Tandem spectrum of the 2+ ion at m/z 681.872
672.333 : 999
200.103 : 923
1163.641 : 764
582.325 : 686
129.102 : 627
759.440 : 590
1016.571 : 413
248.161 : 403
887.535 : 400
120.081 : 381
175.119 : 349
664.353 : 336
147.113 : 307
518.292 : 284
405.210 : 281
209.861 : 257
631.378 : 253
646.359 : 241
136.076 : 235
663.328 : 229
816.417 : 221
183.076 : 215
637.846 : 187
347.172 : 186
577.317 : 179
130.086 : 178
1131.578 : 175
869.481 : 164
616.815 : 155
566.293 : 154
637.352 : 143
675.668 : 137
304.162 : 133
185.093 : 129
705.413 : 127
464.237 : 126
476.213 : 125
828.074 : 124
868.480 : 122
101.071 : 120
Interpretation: AQFEKQLLTER (0.99)
Formula: C60H99N17O19
Calculated mass: 1361.7303 Da
Bonds covered: 10 of 10
Organism: Homo sapiens
Residues whose order the peaks leave open: none
Annotation: 101.07 = Q immonium | 120.08 = F immonium | 175.12 = y1 | 183.08 = b2-NH3 | 200.10 = b2 | 304.16 = y2 | 347.17 = b3 | 405.21 = y3 | 476.21 = b4 | 518.29 = y4 | 582.33 = y9 2+ | 631.38 = y5 | 637.35 = y10-H2O 2+ | 637.85 = y10-NH3 2+ | 646.36 = y10 2+ | 759.44 = y6 | 887.54 = y7 | 1016.57 = y8 | 1163.64 = y9
Likely interfering peptide: ETDFYKLSETK [z=2] - 147.11 = y1 | 248.16 = y2 | 464.24 = y4 | 577.32 = y5 | 705.41 = y6 | 868.48 = y7

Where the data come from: The sample analysed here came from Homo sapiens. Experimental condition: material: cultured breast cancer cells. Enzyme: trypsin. The data were collected using HCD fragmentation.